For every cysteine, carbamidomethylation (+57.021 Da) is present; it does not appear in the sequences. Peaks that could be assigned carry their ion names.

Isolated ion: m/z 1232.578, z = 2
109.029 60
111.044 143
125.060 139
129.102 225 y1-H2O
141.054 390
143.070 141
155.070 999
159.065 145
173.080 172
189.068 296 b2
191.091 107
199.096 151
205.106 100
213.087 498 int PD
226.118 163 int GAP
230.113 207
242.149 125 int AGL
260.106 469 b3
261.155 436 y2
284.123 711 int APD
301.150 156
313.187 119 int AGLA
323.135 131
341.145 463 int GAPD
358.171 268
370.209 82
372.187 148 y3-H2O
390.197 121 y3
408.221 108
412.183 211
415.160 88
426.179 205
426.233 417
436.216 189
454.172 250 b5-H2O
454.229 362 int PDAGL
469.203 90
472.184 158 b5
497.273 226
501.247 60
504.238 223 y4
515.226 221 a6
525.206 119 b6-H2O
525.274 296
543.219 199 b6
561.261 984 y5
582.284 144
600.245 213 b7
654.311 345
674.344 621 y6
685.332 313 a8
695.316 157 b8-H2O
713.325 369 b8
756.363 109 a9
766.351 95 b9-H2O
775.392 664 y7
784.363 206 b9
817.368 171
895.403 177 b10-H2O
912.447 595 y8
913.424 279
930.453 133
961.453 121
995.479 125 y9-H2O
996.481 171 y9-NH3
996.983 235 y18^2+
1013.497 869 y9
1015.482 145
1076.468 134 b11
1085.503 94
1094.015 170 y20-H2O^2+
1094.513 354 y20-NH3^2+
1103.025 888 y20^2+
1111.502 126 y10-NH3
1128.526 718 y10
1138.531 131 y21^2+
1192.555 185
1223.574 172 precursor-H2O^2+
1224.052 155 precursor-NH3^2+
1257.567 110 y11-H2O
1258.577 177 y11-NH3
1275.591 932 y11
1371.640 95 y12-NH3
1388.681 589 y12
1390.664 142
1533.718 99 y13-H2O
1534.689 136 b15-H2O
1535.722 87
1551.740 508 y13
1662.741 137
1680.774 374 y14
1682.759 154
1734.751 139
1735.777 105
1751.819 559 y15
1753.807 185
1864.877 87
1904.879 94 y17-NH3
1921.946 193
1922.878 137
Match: MGAPDAGLAEYLFDTHTLGNENK
Assignment confidence: very strong, 98%
Chemical formula: C107H162N28O37S
Share of listed intensity explained: 68%
Backbone bonds with an ion: 19 of 22
Source protein: Ferritin, mitochondrial (FTMT, Q8N4E7)
Position in protein: 218-240
Species: Homo sapiens
Precursor neutral mass: 2463.141 Da
Stretches of unproven order: M1-G2, P4-D5, N22-K23

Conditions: Sampled organism(s): Homo sapiens. Sample conditions: material: ejaculated spermatozoa. The sample was digested using trypsin. Fragmented by HCD.